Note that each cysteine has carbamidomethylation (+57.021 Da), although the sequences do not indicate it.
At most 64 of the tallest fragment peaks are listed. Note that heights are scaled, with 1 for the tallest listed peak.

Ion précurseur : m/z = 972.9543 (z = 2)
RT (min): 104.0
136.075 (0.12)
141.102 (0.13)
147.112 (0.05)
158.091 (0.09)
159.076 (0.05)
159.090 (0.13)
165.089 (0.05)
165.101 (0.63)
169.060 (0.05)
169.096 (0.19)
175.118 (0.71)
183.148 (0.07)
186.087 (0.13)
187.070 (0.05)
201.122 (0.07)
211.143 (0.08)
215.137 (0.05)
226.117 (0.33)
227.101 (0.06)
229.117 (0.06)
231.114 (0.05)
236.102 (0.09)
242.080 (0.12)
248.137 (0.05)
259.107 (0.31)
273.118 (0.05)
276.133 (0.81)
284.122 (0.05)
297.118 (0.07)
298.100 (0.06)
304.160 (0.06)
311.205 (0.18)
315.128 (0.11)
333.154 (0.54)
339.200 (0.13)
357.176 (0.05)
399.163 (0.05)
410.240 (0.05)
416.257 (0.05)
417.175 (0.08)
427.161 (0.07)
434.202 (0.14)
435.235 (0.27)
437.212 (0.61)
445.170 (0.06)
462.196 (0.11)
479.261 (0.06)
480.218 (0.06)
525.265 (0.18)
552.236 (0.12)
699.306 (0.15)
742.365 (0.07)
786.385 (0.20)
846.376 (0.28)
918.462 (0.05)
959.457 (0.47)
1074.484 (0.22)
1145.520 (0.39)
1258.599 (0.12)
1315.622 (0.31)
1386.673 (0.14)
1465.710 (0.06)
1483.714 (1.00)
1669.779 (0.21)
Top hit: FQGEPAGLADIFFDFDR
Est. probability: 99%
Other possibilities: none
Monoisotopic mass: 1943.9054 Da | Error: -5.8 ppm | Cleavages seen: 14 of 16 | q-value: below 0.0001 | Protein match: Peptidoglycan-associated lipoprotein (pal, A0A0K2GHI1) | Protein positions: 120-136 | Observed mass: 1943.894 Da | Residues whose order the peaks leave open: F1-Q2, F15-D16
Assignments:
internal PA-CO	141.102
y1-NH3	158.091
internal GE-CO	159.076
internal GE-H2O	169.060
internal PA	169.096
y1	175.118
internal QG	186.087
internal GE	187.070
internal DI-CO	201.122
internal PAG	226.117
internal EP	227.101
internal DI	229.117
a2	248.137
b2-NH3	259.107
y2-NH3	273.118
b2	276.133
internal GEP	284.122
internal QGE-H2O	297.118
internal QGE	315.128
b3	333.154
internal PAGL	339.200
internal GLAD	357.176
internal PAGLA	410.240
a4	434.202
y3	437.212
b4-NH3	445.170
b4	462.196
internal PAGLAD	525.265
y4	552.236
y5	699.306
y13^2+	742.365
y6	846.376
y7	959.457
y8	1074.484
y9	1145.520
y10	1258.599
y11	1315.622
y12	1386.673
y13-H2O	1465.710
y13	1483.714
y15	1669.779

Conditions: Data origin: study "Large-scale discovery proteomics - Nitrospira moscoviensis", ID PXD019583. Sample species: Nitrospira moscoviensis. Soluble proteins: bead/sonication lysis, TCA precipitation, urea, DTT/IAM, trypsin, high pH RP fractionation (8 fractions). Membranes: French press, ultracentrifugation, DDM solubilisation, LysC/trypsin/chymotrypsin digests, Oasis HLB. Nano-LC DDA on Q Exactive Plus, duplicate injections. Sample details: run type: fraction series; strain: M-1; genome: NZ_CP011801.1; material: cells; medium: NOB mineral salts medium with nitrite; setting: membrane bioreactor, steady state; extract: soluble protein fraction, high pH reversed-phase fractionated; fraction: high pH fraction 6. Proteins were cut into peptides with trypsin.